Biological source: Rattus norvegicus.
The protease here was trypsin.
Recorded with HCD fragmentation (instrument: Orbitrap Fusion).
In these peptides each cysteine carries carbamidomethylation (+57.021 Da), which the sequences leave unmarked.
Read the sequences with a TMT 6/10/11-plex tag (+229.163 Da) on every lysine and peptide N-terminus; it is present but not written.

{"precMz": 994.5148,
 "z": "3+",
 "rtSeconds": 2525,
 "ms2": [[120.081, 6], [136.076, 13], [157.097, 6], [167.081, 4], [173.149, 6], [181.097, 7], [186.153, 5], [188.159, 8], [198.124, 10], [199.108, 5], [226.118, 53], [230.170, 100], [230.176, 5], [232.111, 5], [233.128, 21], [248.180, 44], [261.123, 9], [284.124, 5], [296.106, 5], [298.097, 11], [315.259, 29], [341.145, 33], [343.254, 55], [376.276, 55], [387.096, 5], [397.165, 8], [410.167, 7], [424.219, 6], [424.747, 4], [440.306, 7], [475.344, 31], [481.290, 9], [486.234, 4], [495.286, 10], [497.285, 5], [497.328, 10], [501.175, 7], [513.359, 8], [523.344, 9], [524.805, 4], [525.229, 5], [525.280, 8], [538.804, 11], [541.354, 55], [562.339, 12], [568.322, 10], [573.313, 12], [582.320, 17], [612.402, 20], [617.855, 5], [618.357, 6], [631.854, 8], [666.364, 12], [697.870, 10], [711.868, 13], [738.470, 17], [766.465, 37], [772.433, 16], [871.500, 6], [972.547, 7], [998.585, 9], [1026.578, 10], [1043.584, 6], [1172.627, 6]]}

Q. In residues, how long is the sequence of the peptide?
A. Length: 22 residues.

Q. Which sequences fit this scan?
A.
  LPTPQPYPSPQDCVEATVCHVK - 0.99

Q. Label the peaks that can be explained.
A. 230.170: whole tag | 376.276: y1 | 343.254: b1 | 541.354: b3 | 766.465: b5 | 341.145: int. PQD | 475.344: y2 | 315.259: a1 | 612.402: y3 | 738.470: a5 | 772.433: y4 | 136.076: immonium Y | 1026.578: b7 | 523.344: b3-H2O | 998.585: a7 | 397.165: int. VCH | 513.359: a3 | 972.547: y6 | 440.306: b2 | 501.175: int. PQDC | 1043.584: y7 | 424.219: int. PTPQ | 1172.627: y8 | 871.500: y5 | 525.229: int. PSPQD | 486.234: int. PQPY

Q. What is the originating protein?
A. Apoptosis-inducing factor 3 (Aifm3, D3ZF03), residues 55 to 76; it is shared, with other genes numbering 1.

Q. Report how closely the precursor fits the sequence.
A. The m/z should be 994.5137 in theory, so the error is +1.1 ppm.